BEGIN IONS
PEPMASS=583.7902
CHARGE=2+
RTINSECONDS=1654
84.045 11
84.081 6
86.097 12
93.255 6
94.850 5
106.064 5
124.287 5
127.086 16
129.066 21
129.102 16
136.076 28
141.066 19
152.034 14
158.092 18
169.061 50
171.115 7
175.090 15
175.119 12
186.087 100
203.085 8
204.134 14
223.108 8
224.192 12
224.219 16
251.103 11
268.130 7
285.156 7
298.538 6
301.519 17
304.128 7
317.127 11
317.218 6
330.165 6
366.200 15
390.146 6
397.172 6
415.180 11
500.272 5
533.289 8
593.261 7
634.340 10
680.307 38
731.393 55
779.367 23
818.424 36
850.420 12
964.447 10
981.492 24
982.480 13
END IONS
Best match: GQYSPTSELGK
ID confidence: 0.99
Modified residues: none
Elemental formula: C50H79N13O19
Monoisotopic mass: 1165.5615 Da
Precursor error: +3.7 ppm
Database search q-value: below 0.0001
Measured neutral mass: 1165.566 Da
Order not shown by the fragments: G1-Q2, S7-E8, G10-K11
Fragment annotation: {"y(2)+": 204.134, "y(3)+": 317.218, "y(5)+": 533.289, "y(6)+": 634.340, "y(7)+": 731.393, "y(7)++": 366.200, "y(8)+": 818.424, "y(9)+": 981.492, "b(2)+": 186.087, "y(1)-H2O+": 129.102, "b(2)-NH3+": 169.061, "a(2)+": 158.092, "internal-LG": 171.115, "internal-YS-CO": 223.108, "internal-YS": 251.103, "internal-SEL": 330.165, "internal-PTSE": 415.180, "immonium E-H2O": 84.045, "immonium K-NH3": 84.081, "immonium L/I": 86.097, "immonium Y": 136.076}

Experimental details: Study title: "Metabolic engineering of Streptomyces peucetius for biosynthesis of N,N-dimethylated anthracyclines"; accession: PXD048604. The sample under study is from Streptomyces peucetius subsp. caesius. The digest was prepared with trypsin. Precursors were fragmented using HCD; instrument: Q Exactive HF.